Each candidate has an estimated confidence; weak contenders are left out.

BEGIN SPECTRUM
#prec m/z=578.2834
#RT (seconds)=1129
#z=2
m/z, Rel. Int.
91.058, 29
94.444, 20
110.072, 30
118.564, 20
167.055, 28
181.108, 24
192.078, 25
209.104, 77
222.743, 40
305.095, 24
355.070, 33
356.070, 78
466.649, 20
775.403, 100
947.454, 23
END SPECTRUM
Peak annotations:
775.403	y6
209.104	b2
110.072	Imm-H
181.108	a2
947.454	y8
Proposed peptide: AHGDPQLFDR (60%)

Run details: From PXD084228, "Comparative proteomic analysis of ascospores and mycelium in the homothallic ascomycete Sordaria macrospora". Derived from Sordaria macrospora. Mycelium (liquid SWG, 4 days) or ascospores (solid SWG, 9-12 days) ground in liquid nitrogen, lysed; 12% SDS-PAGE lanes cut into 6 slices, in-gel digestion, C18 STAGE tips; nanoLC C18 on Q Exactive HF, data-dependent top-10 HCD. The sample: genotype: wild type; medium: SWG medium. Protease used: trypsin. Mass spectrometer Q Exactive HF, fragmentation HCD.